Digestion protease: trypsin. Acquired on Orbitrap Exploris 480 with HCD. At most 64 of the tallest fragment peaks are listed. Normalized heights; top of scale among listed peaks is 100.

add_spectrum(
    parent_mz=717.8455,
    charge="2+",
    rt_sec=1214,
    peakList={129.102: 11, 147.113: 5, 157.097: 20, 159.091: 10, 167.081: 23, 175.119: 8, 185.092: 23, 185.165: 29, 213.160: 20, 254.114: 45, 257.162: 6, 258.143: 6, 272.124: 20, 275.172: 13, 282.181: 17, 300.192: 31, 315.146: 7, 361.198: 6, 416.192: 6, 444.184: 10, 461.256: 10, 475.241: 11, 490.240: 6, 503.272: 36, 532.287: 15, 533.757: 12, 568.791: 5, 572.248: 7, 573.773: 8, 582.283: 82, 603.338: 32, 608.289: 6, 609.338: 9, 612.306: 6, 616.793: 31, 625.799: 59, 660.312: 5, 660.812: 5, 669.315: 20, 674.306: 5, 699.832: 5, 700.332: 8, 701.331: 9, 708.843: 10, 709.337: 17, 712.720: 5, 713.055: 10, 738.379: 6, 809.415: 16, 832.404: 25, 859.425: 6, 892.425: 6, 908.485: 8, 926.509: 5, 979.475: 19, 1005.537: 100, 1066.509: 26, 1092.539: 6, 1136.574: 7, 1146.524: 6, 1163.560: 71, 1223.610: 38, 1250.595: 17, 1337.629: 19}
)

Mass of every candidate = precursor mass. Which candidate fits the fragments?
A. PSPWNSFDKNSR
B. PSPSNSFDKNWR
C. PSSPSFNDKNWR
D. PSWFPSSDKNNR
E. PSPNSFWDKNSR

PSSPSFNDKNWR (C).

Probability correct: 0.99
Labelled peaks:
m/z 582.283: y9++
m/z 1163.560: y9
m/z 625.799: y10++
m/z 254.114: b3-H2O
m/z 603.338: y4
m/z 616.793: y10-H2O++
m/z 1066.509: y8
m/z 832.404: y6
m/z 167.081: b2-H2O
m/z 185.092: b2
m/z 272.124: b3
m/z 669.315: y11++
m/z 157.097: a2
m/z 979.475: y7
m/z 1337.629: y11
m/z 1250.595: y10
m/z 533.757: y8++
m/z 475.241: y3
m/z 708.843: precursor-H2O++
m/z 159.091: immonium W
m/z 701.331: y5-NH3
m/z 175.119: y1
m/z 573.773: y9-NH3++
m/z 490.240: y7++
m/z 361.198: y2
m/z 1146.524: y9-NH3
m/z 660.812: y11-H2O++ iso1
m/z 660.312: y11-H2O++